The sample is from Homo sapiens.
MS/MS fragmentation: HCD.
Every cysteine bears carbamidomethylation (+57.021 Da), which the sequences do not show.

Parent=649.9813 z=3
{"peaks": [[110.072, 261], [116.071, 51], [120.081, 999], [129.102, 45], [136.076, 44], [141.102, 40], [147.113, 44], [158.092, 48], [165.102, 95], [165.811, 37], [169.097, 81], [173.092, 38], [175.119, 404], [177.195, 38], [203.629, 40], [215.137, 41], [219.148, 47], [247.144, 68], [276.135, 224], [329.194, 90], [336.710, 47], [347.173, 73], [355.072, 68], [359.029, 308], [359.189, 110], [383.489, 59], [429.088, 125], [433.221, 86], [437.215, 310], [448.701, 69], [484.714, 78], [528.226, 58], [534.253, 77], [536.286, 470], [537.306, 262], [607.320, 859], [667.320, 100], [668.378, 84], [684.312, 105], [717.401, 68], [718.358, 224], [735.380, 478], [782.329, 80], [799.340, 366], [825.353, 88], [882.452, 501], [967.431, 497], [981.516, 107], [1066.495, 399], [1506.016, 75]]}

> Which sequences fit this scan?
1. FDQHGVDPAVFQAVFDR (0.98)

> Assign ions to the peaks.
110.07 [imm. H] | 120.08 [imm. F] | 141.10 [int. PA-CO] | 158.09 [y1-NH3] | 169.10 [int. PA] | 175.12 [y1] | 219.15 [int. VF-CO] | 247.14 [int. VF] | 276.14 [int. FQ] | 347.17 [int. FQA] | 359.19 [y6-H2O²⁺] | 433.22 [y7-NH3²⁺] | 437.22 [y3] | 448.70 [b8²⁺] | 528.23 [b4] | 536.29 [y4] | 607.32 [y5] | 684.31 [b6] | 718.36 [y6-NH3] | 735.38 [y6] | 799.34 [b7] | 882.45 [y7] | 967.43 [b9] | 981.52 [y8] | 1066.50 [b10]

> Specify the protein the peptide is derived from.
5-hydroxytryptamine receptor 3C (HTR3C, Q8WXA8), residues 35 to 51.

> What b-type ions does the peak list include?
b4, b6, b7, b8, b9 and b10.

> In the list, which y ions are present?
y1, y3, y4, y5, y6, y7 and y8.